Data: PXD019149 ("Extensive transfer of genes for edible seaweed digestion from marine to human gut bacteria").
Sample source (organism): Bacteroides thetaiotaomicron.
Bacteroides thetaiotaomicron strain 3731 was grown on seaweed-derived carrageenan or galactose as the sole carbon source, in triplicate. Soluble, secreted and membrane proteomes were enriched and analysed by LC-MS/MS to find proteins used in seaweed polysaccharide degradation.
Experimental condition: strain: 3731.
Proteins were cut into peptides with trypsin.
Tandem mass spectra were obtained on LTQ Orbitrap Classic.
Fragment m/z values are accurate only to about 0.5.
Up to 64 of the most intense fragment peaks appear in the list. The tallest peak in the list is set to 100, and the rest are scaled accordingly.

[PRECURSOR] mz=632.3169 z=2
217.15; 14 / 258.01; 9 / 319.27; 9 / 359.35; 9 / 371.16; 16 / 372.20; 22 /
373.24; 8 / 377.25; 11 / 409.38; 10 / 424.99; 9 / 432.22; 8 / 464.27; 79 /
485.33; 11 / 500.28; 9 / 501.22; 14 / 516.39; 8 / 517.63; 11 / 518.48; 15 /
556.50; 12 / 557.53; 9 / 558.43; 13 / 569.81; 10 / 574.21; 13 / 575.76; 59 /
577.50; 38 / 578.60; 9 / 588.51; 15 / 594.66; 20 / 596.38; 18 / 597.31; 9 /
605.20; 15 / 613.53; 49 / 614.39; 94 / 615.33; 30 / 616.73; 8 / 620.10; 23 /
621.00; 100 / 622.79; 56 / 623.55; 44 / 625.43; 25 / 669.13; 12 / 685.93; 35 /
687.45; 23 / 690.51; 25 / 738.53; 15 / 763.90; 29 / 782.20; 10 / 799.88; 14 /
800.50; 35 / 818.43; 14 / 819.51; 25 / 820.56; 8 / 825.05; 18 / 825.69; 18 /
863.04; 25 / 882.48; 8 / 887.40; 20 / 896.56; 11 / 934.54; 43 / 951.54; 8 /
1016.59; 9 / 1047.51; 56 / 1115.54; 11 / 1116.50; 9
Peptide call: SELDEIISETK
Reliability: 99%
PTMs: none; Chemical formula: C53H90N12O23; Precursor error: -3.9 ppm; Explained intensity: 29%; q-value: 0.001; Protein match: Zn-ribbon protein, possibly nucleic acid-binding (ERS852557_01612, A0A174R455); Residues: 157-167; Protein's organism: Bacteroides thetaiotaomicron; Order not shown by the fragments: S1-E2, T10-K11
Explained peaks: 217.15 [b_2+]; 377.25 [y_3+]; 464.27 [y_4+]; 574.21 [b_5+]; 577.50 [y_5+]; 578.60 [y_5+ iso1]; 687.45 [b_6+]; 690.51 [y_6+]; 800.50 [b_7+]; 819.51 [y_7+]; 820.56 [y_7+ iso1]; 887.40 [b_8+]; 934.54 [y_8+]; 1016.59 [b_9+]; 1047.51 [y_9+]